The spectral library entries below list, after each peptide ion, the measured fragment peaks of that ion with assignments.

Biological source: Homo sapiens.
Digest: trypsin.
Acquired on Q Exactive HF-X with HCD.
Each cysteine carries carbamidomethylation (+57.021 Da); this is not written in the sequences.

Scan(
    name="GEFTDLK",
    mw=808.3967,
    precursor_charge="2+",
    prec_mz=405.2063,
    mz_values=[159.076, 120.081, 623.339, 260.197, 476.271, 147.112, 129.102, 364.150, 187.071, 141.066, 130.086, 136.076, 214.083, 375.221, 605.324, 130.065, 214.063, 302.402, 249.123, 290.621, 346.141, 651.109, 110.071, 301.304, 103.054, 125.118, 178.722],
    intensity_values=[1000, 804, 477, 430, 349, 281, 275, 209, 199, 143, 135, 108, 106, 102, 101, 96, 94, 90, 77, 61, 61, 61, 60, 58, 58, 55, 53],
    ion=["a2", "Imm-F", "y5", "y2", "y4", "y1", "y1-H2O", "internal-FTD", "b2", "", "y1-NH3", "", "", "y3", "y5-H2O", "", "", "", "internal-FT", "", "internal-FTD-H2O", "", "", "", "", "", ""]
)
Conf.: almost certain, 99%

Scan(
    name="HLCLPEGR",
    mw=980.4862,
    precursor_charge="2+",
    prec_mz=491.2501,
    mz_values=[731.349, 110.071, 223.156, 251.150, 844.435, 458.232, 129.102, 232.140, 136.076, 302.402, 175.119, 571.320, 157.134, 441.212, 398.201, 393.171, 130.085, 141.102, 133.739, 120.080, 725.498, 101.071, 153.412, 221.426, 103.683],
    intensity_values=[1000, 722, 544, 509, 498, 226, 203, 184, 181, 164, 159, 151, 149, 112, 93, 82, 79, 74, 68, 68, 68, 67, 63, 59, 55],
    ion=["y6", "Imm-H", "a2", "b2", "y7", "y4", "", "y2", "", "", "y1", "y5", "", "y4-NH3", "", "b3-H2O", "", "", "", "", "", "", "", "", ""]
)
Conf.: almost certain, 99%

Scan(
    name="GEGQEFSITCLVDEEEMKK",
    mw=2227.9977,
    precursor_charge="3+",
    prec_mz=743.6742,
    mz_values=[159.076, 187.071, 908.414, 1381.620, 141.065, 186.087, 875.422, 1007.462, 302.423, 988.498, 691.319, 865.425, 876.414, 909.406, 129.102, 173.129, 864.907, 315.130, 144.081, 124.039, 1120.543, 929.452, 498.269, 793.374, 791.372, 792.386, 929.938, 169.060, 697.499, 102.055, 120.081, 275.208, 244.092, 1175.554, 640.794, 2236.482, 560.273, 1339.572, 147.112, 671.308],
    intensity_values=[1000, 959, 847, 730, 727, 689, 676, 643, 592, 582, 496, 414, 414, 408, 372, 372, 370, 352, 350, 348, 348, 314, 313, 303, 302, 300, 297, 286, 283, 282, 281, 269, 260, 258, 254, 224, 224, 210, 209, 208],
    ion=["a2", "b2", "y7", "y11", "", "internal-GQ", "", "y8", "", "", "y11 2+", "", "", "", "y1-H2O", "", "y14 2+", "internal-EGQ", "", "", "y9", "y15 2+", "", "y6", "y13 2+", "", "", "b2-H2O", "", "Imm-E", "Imm-F", "y2", "b3", "", "y10 2+", "", "", "", "y1", ""]
)
Conf.: almost certain, 99%

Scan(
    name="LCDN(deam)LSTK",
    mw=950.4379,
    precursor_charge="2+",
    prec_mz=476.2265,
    mz_values=[129.102, 602.333, 147.113, 422.259, 343.143, 715.418, 838.361, 130.086, 678.332, 413.747, 197.165, 131.118, 260.197, 195.149, 242.186, 446.748, 363.187, 456.227, 584.325, 274.121, 335.193, 527.767, 636.322, 458.260, 272.106, 331.233, 139.086, 399.749, 214.192, 585.312, 136.076, 201.123, 373.848, 224.176, 559.770, 391.094, 454.701, 173.128, 533.312, 175.119],
    intensity_values=[1000, 518, 386, 255, 223, 222, 213, 212, 164, 158, 158, 136, 123, 91, 86, 85, 80, 80, 75, 72, 68, 65, 62, 62, 55, 52, 50, 49, 48, 47, 47, 47, 47, 47, 46, 45, 45, 44, 44, 42],
    ion=["y1-H2O", "", "y1", "", "", "", "y7", "y1-NH3", "y6", "", "", "", "", "", "", "", "", "", "", "b2", "y3", "", "", "", "", "", "", "", "", "", "", "", "", "", "", "internal-CDN(deam)", "", "", "", ""]
)
Conf.: highly likely, 95%